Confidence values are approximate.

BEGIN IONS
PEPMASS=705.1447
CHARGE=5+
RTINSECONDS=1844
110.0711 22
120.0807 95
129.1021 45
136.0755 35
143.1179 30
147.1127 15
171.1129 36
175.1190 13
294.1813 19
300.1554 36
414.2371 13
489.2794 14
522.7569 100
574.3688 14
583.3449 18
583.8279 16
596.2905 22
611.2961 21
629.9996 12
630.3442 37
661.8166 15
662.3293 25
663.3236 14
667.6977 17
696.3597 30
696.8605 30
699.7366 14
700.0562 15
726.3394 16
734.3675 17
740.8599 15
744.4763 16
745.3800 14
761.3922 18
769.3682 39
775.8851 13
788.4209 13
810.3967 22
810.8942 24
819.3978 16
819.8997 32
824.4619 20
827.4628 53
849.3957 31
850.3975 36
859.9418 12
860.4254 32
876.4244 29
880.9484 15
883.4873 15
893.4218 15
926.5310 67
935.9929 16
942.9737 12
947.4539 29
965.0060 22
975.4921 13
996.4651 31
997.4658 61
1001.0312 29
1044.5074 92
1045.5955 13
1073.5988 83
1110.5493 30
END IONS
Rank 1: IAEAEHEKGNPFQVSVFTGASTGDSCDGILSRAK (highly likely, 90%)
Modifications: none
Elemental formula: C150H237N43O53S
Calculated monoisotopic mass: 3520.6893 Da
Mass error: -0.6 ppm
Bonds covered: 13 of 33
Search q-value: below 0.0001
Protein match: Succinate CoA transferase (Amuc_0206, B2UMA1)
Species: Akkermansia muciniphila
Neutral mass: 3520.687 Da
Peaks accounted for:
H immonium 110.0711
F immonium 120.0807
y1-H2O 129.1021
y1 147.1127
internal QVSV 414.2371
y5 574.3688
y12(2+) 611.2961
y13(2+) 661.8166
b12(2+) 662.3293
b13(2+) 726.3394
y15(2+) 740.8599
y7 744.4763
y16(2+) 769.3682
b14(2+) 775.8851
b15-H2O(2+) 810.3967
b15-NH3(2+) 810.8942
b15(2+) 819.3978
y17(2+) 819.8997
b16-H2O(2+) 859.9418
b16-NH3(2+) 860.4254
y18(2+) 893.4218
y19(2+) 942.9737
b9-H2O 947.4539

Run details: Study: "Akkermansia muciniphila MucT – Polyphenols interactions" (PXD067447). The sample under study is from Akkermansia muciniphila ATCC BAA-835. Sample details: strain: MucT (ATCC BAA-835); material: cells; medium: basal medium; treatment: vehicle control; time: 21 h. Proteolytic enzyme: trypsin. Fragmentation was carried out by HCD, with Orbitrap Exploris 480 as the instrument.